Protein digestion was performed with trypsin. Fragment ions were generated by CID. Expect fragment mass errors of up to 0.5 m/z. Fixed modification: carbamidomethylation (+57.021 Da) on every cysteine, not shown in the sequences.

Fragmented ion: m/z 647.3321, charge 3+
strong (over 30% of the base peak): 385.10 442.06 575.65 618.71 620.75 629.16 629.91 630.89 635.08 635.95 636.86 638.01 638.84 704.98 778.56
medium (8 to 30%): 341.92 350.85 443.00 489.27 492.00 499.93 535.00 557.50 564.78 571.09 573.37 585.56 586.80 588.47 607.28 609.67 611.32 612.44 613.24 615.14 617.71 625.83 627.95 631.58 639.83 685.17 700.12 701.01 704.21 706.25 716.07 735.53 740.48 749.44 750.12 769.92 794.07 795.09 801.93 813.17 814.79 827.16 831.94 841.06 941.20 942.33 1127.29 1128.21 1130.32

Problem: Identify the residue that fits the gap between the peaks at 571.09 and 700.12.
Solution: The gap amounts to 129.03; the matching residue is glutamate (E) at residue mass 129.04.

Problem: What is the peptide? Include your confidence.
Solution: LLDFFSAFGEIEEGPLR (prob. 0.99)

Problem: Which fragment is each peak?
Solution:
341.92,b(3)
385.10,y(3)
442.06,y(4)
499.93,y(9)++ or b(9)++
571.09,y(5)
620.75,b(11)++
685.17,b(12)++
700.12,y(6)
701.01,y(6) isotope
750.12,b(13)++
778.56,b(14)++
813.17,y(7)
827.16,b(15)++
941.20,b(8)
1127.29,b(10)